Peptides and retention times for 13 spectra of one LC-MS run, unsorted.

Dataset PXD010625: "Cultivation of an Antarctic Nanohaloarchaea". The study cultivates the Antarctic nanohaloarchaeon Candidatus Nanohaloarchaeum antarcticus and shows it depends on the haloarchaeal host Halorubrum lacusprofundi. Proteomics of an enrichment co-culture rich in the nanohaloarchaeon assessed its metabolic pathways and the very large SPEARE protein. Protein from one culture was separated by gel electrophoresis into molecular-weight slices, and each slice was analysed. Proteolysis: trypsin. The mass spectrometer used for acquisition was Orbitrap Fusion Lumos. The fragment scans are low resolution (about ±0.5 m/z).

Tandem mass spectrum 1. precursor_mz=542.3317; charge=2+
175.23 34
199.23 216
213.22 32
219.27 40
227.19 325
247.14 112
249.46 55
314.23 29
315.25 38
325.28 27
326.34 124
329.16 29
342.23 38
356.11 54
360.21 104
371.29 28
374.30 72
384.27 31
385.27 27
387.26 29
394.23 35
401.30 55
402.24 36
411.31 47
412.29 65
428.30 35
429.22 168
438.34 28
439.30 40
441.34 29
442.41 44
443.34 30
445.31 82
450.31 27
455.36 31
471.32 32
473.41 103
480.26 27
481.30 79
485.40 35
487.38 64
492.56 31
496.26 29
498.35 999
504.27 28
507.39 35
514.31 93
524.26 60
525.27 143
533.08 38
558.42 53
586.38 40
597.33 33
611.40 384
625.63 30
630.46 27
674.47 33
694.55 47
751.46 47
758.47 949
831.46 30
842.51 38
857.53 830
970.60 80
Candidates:
- LLVFLPPER: confident, 99%
Assignments: y1 at 175.23 | a2 at 199.23 | b2 at 227.19 | b3 at 326.34 | y3-NH3 at 384.27 | y3 at 401.30 | y7++ at 429.22 | a4 at 445.31 | b4-H2O at 455.36 | b4 at 473.41 | y4-H2O at 480.26 | y4-NH3 at 481.30 | y4 at 498.35 | a5 at 558.42 | b5 at 586.38 | y5 at 611.40 | y6 at 758.47 | y7 at 857.53 | y8 at 970.60
RT: 37.0 min

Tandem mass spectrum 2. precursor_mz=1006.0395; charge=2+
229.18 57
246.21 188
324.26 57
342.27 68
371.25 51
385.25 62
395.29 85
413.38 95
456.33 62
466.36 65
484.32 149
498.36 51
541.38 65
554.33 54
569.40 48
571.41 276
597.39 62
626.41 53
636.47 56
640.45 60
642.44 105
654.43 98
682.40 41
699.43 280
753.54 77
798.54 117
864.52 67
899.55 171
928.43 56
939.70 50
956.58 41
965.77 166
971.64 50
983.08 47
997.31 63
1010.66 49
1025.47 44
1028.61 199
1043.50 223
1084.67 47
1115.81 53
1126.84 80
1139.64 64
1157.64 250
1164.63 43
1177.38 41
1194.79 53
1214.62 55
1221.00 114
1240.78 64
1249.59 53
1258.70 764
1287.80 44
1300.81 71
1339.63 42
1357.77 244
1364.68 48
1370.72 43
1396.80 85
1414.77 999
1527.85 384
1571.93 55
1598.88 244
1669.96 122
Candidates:
- EVLAALGVTEETVGAPIDAR: confident, 99%
Assignments: y2 at 246.21 | b3-H2O at 324.26 | b3 at 342.27 | a4 at 385.25 | b4-H2O at 395.29 | b4 at 413.38 | b5-H2O at 466.36 | b5 at 484.32 | y5-NH3 at 554.33 | a6 at 569.40 | y5 at 571.41 | b6 at 597.39 | a7 at 626.41 | b7-H2O at 636.47 | y6 at 642.44 | b7 at 654.43 | y7-NH3 at 682.40 | y7 at 699.43 | b8 at 753.54 | y8 at 798.54 | y9 at 899.55 | prec-H2O++ at 997.31 | y10-H2O at 1010.66 | y10 at 1028.61 | a11 at 1084.67 | y11-H2O at 1139.64 | y11 at 1157.64 | y12-H2O at 1240.78 | y12 at 1258.70 | y13 at 1357.77 | y14-H2O at 1396.80 | y14 at 1414.77 | y15 at 1527.85 | y16 at 1598.88 | y17 at 1669.96
RT: 36.8 min

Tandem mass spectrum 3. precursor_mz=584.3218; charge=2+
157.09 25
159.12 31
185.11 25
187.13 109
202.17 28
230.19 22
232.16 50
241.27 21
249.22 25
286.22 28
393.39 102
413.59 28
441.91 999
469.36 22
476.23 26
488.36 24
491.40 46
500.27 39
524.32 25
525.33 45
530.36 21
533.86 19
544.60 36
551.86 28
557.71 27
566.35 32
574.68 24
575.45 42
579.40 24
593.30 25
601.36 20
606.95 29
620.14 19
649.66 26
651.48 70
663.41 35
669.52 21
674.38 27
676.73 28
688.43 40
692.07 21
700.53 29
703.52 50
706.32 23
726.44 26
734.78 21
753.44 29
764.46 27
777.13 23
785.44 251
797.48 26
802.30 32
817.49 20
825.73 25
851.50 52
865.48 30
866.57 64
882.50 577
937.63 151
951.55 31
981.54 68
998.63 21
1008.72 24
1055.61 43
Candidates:
- SVVPPLVEDGR: confident, 99%
Assignments: y1-H2O at 157.09 | a2 at 159.12 | b2 at 187.13 | y2 at 232.16 | b3 at 286.22 | y7++ at 393.39 | y8++ at 441.91 | y4 at 476.23 | b6 at 593.30 | b7-H2O at 674.38 | y6 at 688.43 | y7 at 785.44 | y8-NH3 at 865.48 | y8 at 882.50 | y9 at 981.54
RT: 30.9 min

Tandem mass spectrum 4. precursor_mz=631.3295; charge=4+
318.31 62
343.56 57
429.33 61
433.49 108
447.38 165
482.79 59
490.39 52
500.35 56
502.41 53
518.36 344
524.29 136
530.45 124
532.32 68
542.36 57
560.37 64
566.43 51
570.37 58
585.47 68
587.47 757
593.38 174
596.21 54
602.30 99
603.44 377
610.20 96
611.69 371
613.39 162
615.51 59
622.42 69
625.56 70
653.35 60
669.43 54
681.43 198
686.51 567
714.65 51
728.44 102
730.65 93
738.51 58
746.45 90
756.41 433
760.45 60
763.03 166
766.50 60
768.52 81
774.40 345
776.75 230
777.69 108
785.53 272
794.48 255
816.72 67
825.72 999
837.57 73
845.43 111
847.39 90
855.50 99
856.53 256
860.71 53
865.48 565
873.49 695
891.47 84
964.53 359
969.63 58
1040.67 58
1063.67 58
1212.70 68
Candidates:
- DHSLASYVPPSGVGDALAVVGNAAVR: confident, 99%
Assignments: b5 at 524.29 | y5 at 530.45 | y6-NH3 at 570.37 | y6 at 587.47 | b6-H2O at 593.38 | y7-NH3 at 669.43 | y7 at 686.51 | y16++ at 728.44 | a7 at 746.45 | b7-H2O at 756.41 | b7 at 774.40 | y8 at 785.53 | y18++ at 825.72 | b8-H2O at 855.50 | y9 at 856.53 | b8 at 873.49 | y10 at 969.63 | y11 at 1040.67 | y13 at 1212.70
RT: 38.1 min

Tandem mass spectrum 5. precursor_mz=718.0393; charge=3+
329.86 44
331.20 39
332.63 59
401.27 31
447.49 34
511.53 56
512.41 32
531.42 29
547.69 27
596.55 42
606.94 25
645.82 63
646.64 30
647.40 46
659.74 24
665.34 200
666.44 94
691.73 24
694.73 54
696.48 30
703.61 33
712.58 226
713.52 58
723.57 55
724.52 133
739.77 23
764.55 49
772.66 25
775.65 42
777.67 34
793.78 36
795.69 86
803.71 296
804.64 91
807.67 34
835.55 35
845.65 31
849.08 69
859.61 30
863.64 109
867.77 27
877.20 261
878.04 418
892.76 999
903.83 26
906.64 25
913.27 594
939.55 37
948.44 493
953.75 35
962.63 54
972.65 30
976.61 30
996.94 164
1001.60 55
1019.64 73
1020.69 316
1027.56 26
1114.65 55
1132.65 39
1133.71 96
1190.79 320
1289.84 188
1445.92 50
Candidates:
- C[+57.0215]PAAFC[+57.0215]GVVGIKPTYGLVSR: confident, 99%
Assignments: y5 at 531.42 | y14++ at 723.57 | b7 at 764.55 | y7 at 795.69 | y15++ at 803.71 | b8 at 863.64 | y16++ at 877.20 | y8 at 892.76 | y18++ at 948.44 | b9 at 962.63 | y19++ at 996.94 | b10-H2O at 1001.60 | b10 at 1019.64 | y9 at 1020.69 | b11-H2O at 1114.65 | b11 at 1132.65 | y10 at 1133.71 | y11 at 1190.79 | y12 at 1289.84 | y14 at 1445.92
RT: 34.1 min

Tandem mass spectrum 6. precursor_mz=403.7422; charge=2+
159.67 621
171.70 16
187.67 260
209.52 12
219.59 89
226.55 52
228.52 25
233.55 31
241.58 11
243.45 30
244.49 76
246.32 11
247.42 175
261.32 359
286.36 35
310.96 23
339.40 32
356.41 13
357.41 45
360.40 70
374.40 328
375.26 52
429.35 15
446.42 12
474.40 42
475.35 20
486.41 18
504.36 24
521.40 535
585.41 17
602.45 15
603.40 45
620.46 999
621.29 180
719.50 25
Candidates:
- SVVFLNK: confident, 99%
Assignments: y2 at 261.32 | b3 at 286.36 | y5++ at 310.96 | y3-NH3 at 357.41 | y6++ at 360.40 | y3 at 374.40 | y3 iso1 at 375.26 | y4-NH3 at 504.36 | y4 at 521.40 | y5-NH3 at 603.40 | y5 at 620.46 | y5 iso1 at 621.29 | y6 at 719.50
RT: 29.1 min

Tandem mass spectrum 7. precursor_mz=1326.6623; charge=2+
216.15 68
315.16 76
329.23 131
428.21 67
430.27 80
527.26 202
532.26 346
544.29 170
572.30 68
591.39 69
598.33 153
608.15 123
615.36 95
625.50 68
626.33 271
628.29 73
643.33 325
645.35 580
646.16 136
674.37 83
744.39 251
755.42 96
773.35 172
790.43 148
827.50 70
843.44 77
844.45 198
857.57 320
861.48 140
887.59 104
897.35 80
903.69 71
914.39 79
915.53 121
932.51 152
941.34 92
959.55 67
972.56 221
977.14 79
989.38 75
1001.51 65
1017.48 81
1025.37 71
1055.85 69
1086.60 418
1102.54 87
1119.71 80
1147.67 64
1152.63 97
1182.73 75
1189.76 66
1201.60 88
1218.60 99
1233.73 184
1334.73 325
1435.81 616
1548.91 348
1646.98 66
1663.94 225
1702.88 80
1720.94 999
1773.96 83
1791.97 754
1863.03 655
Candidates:
- TNVDNVFAAGDITTFNDLVLGEQAK: confident, 99%
Assignments: b2 at 216.15 | b3 at 315.16 | y3-NH3 at 329.23 | b4 at 430.27 | b5-NH3 at 527.26 | y5 at 532.26 | b5 at 544.29 | a6 at 615.36 | b6-H2O at 625.50 | b6-NH3 at 626.33 | y6-NH3 at 628.29 | b6 at 643.33 | y6 at 645.35 | y6 iso1 at 646.16 | y7 at 744.39 | b7-NH3 at 773.35 | b7 at 790.43 | b8-H2O at 843.44 | b8-NH3 at 844.45 | y8 at 857.57 | b8 at 861.48 | y17-H2O++ at 887.59 | b9-H2O at 914.39 | b9-NH3 at 915.53 | b9 at 932.51 | y9 at 972.56 | b10 at 989.38 | y10 at 1086.60 | a12 at 1189.76 | y11 at 1233.73 | y12 at 1334.73 | y13 at 1435.81 | y14 at 1548.91 | y15-NH3 at 1646.98 | y15 at 1663.94 | y16-H2O at 1702.88 | y16 at 1720.94 | y17-H2O at 1773.96 | y17 at 1791.97 | y18 at 1863.03
RT: 41.3 min

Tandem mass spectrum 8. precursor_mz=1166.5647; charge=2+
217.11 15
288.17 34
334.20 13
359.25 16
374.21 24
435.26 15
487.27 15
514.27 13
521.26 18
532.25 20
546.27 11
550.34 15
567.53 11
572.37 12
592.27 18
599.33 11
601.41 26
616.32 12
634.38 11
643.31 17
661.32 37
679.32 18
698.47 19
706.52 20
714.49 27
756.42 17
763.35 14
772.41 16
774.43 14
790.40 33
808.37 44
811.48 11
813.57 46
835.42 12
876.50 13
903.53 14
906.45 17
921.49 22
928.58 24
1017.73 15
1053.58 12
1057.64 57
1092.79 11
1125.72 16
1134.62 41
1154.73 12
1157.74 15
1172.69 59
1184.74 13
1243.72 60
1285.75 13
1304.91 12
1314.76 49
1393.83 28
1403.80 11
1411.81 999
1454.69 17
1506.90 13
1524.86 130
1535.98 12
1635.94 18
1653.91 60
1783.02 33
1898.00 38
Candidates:
- SEAFDEELPAADEDVILEAIR: confident, 99%
Assignments: y3 at 359.25 | b5-H2O at 532.25 | y5 at 601.41 | b6-H2O at 661.32 | y6 at 714.49 | b7-H2O at 790.40 | b7 at 808.37 | y7 at 813.57 | b8 at 921.49 | y8 at 928.58 | y9 at 1057.64 | y10 at 1172.69 | y11 at 1243.72 | y12 at 1314.76 | y13-H2O at 1393.83 | y13 at 1411.81 | y14 at 1524.86 | y15 at 1653.91 | y16 at 1783.02 | y17 at 1898.00
RT: 41.1 min

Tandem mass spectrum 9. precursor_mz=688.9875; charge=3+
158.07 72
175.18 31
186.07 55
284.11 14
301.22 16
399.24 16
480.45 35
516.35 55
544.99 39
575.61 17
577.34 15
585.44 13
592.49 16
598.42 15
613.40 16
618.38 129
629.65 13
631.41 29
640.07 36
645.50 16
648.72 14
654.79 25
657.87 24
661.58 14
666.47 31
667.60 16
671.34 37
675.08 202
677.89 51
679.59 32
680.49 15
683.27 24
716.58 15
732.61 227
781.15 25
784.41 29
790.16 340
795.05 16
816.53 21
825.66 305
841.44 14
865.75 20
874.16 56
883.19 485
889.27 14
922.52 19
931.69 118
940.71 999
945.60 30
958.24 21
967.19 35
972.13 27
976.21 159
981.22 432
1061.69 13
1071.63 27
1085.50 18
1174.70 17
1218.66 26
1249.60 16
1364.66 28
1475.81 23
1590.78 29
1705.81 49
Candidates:
- NADDADDLFETARDLIDR: confident, 99%
Assignments: y1 at 175.18 | b2 at 186.07 | y4 at 516.35 | y10++ at 618.38 | y5 at 631.41 | b12++ at 640.07 | y11++ at 675.08 | prec-H2O+++ at 683.27 | y12++ at 732.61 | y13-H2O++ at 781.15 | y13++ at 790.16 | y14-H2O++ at 816.53 | y14++ at 825.66 | y15-H2O++ at 874.16 | y15++ at 883.19 | y16-H2O++ at 931.69 | y16++ at 940.71 | y17-H2O++ at 967.19 | y17++ at 976.21 | y9-NH3 at 1071.63 | y10-NH3 at 1218.66
RT: 40.0 min

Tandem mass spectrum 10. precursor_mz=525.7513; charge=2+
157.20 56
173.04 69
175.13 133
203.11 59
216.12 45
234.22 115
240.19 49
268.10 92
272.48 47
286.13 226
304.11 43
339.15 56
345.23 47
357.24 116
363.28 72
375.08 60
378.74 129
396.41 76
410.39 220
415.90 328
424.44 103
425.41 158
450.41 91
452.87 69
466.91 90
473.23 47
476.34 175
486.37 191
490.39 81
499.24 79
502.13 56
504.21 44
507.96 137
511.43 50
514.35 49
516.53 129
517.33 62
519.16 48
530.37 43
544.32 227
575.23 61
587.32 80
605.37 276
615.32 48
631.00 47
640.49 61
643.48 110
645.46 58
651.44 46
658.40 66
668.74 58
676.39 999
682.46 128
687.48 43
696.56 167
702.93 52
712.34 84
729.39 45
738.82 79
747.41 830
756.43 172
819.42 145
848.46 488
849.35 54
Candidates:
- DSTAAELESK: confident, 99%
Assignments: a2 at 175.13 | b2 at 203.11 | y2-H2O at 216.12 | y2 at 234.22 | b3-H2O at 286.13 | b3 at 304.11 | y3-H2O at 345.23 | b4-H2O at 357.24 | y3 at 363.28 | y8-H2O++ at 415.90 | y4 at 476.34 | b6 at 575.23 | y5-H2O at 587.32 | y5 at 605.37 | y6-H2O at 658.40 | y6 at 676.39 | y7-H2O at 729.39 | y7 at 747.41 | y8 at 848.46 | y8 iso1 at 849.35
RT: 23.2 min

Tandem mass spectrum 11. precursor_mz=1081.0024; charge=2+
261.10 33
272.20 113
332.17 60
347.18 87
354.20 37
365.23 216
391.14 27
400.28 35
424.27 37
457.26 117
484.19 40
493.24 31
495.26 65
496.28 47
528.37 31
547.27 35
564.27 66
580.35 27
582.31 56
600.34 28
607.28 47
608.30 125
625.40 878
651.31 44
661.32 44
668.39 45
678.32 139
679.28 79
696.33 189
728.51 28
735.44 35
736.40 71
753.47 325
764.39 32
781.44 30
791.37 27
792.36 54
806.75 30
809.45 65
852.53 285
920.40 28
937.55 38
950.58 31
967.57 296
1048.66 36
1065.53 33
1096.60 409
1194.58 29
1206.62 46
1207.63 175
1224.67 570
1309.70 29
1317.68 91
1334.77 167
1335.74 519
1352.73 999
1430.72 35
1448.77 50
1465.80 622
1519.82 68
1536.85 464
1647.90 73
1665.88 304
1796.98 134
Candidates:
- NSYMEAIQQEDVQPAGQPR: confident, 99%
Assignments: y2 at 272.20 | b3-H2O at 347.18 | b3 at 365.23 | y3 at 400.28 | y4 at 457.26 | b4 at 496.28 | y5 at 528.37 | b5-H2O at 607.28 | b5-NH3 at 608.30 | y6 at 625.40 | b6-H2O at 678.32 | b6 at 696.33 | y7-H2O at 735.44 | y7-NH3 at 736.40 | y7 at 753.47 | a7 at 781.44 | b7-H2O at 791.37 | b7-NH3 at 792.36 | b7 at 809.45 | y8 at 852.53 | b8-NH3 at 920.40 | b8 at 937.55 | y9-NH3 at 950.58 | y9 at 967.57 | b9 at 1065.53 | y10 at 1096.60 | b10 at 1194.58 | y11-H2O at 1206.62 | y11-NH3 at 1207.63 | y11 at 1224.67 | b11 at 1309.70 | y12-H2O at 1334.77 | y12-NH3 at 1335.74 | y12 at 1352.73 | y13-NH3 at 1448.77 | y13 at 1465.80 | y14 at 1536.85 | y15-H2O at 1647.90 | y15 at 1665.88 | y16 at 1796.98
RT: 30.3 min

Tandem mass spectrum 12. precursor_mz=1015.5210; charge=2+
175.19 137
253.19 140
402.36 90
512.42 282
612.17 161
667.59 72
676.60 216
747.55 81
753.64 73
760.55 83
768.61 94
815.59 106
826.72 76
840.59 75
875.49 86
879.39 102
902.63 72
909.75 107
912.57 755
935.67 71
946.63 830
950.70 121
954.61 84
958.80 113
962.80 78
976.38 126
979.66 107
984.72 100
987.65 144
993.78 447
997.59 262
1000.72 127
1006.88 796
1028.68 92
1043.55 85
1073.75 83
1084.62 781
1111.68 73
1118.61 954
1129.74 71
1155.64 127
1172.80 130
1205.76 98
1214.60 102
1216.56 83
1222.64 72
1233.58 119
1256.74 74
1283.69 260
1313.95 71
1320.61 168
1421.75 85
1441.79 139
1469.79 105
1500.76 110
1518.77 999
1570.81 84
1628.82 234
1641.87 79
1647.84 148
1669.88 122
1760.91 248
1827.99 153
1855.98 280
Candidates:
- IRIEPTSDGDAQWTVSVR: confident, 99%
Assignments: y1 at 175.19 | b2-NH3 at 253.19 | b4 at 512.42 | y6 at 747.55 | y15-H2O++ at 815.59 | y7 at 875.49 | b8 at 912.57 | y8 at 946.63 | prec-H2O++ at 1006.88 | y9-H2O at 1043.55 | b10 at 1084.62 | y10 at 1118.61 | b11 at 1155.64 | y11-NH3 at 1216.56 | y11 at 1233.58 | b12 at 1283.69 | y12 at 1320.61 | y13 at 1421.75 | a13 at 1441.79 | b13 at 1469.79 | y14-H2O at 1500.76 | y14 at 1518.77 | b14 at 1570.81 | a15 at 1641.87 | y15 at 1647.84 | b15 at 1669.88 | y16 at 1760.91 | a17 at 1827.99 | b17 at 1855.98
RT: 31.5 min

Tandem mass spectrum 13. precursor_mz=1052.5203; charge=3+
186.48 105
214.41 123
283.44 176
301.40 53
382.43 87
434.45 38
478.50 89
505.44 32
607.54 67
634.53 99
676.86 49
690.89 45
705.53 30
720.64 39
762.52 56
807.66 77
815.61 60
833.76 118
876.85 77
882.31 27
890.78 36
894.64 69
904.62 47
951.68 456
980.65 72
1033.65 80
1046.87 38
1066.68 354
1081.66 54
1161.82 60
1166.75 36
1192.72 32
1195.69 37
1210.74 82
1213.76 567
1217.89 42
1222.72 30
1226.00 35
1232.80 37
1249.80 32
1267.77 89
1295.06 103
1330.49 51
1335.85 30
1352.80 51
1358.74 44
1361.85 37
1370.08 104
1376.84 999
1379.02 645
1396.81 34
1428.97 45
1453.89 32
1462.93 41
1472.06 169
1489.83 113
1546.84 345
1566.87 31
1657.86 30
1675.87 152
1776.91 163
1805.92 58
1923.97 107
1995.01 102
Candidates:
- NVSVPAHQAEKAFTEGIYFDGSSIEGFVR: confident, 99%
Assignments: a2 at 186.48 | b2 at 214.41 | b3-H2O at 283.44 | b3 at 301.40 | b4-H2O at 382.43 | y4 at 478.50 | b7 at 705.53 | y6 at 720.64 | y7 at 807.66 | b8-H2O at 815.61 | b8 at 833.76 | b17++ at 890.78 | y8 at 894.64 | b9 at 904.62 | y9 at 951.68 | b10 at 1033.65 | prec-H2O+++ at 1046.87 | y10 at 1066.68 | b11 at 1161.82 | y11-H2O at 1195.69 | y11 at 1213.76 | b12 at 1232.80 | y23++ at 1295.06 | y24++ at 1330.49 | y12-H2O at 1358.74 | b13-H2O at 1361.85 | y25-H2O++ at 1370.08 | y12 at 1376.84 | y25++ at 1379.02 | y27++ at 1472.06 | y13 at 1489.83 | y14 at 1546.84 | y15-H2O at 1657.86 | y15 at 1675.87 | y16 at 1776.91 | y17 at 1923.97 | y18 at 1995.01
RT: 36.6 min